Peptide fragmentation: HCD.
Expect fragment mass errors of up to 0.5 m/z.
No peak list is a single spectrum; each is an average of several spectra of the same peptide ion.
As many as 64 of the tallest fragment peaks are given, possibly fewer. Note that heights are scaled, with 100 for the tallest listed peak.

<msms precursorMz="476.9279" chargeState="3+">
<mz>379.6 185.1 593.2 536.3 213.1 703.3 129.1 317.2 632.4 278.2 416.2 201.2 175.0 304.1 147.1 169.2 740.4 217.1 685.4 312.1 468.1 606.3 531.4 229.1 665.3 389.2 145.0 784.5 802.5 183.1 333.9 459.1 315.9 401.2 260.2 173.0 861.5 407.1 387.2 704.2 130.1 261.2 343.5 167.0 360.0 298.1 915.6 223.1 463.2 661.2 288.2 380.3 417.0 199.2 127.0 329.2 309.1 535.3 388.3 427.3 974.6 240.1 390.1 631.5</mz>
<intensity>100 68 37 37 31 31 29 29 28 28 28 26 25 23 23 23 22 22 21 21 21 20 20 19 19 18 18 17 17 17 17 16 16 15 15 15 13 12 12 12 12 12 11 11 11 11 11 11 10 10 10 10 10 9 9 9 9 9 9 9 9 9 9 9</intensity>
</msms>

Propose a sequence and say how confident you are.
GDLDILVATDVAAR
Assignment confidence: 99%

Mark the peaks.
y7 (703.3) | y3 (317.2) | y6 (632.4) | y4 (416.2) | y1 (175.0) | y5 (531.4) | y2-NH3 (229.1) | a2 (145.0) | y8 (802.5) | b4 (401.2) | b2 (173.0) | y7 M+1 (704.2) | y9 (915.6)

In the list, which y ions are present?
y1, y3, y4, y5, y6, y7, y8 and y9.